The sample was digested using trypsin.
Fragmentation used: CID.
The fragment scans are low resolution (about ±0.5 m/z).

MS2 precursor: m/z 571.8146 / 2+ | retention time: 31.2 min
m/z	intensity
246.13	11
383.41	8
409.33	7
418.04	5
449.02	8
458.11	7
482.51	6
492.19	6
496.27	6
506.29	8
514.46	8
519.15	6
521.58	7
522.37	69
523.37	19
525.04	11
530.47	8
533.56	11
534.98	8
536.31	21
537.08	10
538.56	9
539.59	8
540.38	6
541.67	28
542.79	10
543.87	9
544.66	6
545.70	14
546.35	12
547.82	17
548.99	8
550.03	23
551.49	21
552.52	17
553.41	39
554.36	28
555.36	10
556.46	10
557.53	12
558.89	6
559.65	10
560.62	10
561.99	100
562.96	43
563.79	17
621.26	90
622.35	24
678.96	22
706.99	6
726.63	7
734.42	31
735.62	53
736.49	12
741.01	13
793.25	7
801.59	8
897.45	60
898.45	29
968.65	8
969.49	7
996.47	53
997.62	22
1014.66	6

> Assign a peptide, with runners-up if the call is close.
RSYVDLYVK, probability 99%

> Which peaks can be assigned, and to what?
* 246.13 = y2
* 409.33 = y3
* 522.37 = y4
* 506.29 = b4
* 621.26 = b5
* 734.42 = b6
* 897.45 = b7
* 996.47 = b8
* 523.37 = y4 M+1
* 622.35 = b5 M+1
* 898.45 = b7 M+1
* 997.62 = b8 M+1

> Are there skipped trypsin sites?
1 missed, following R1.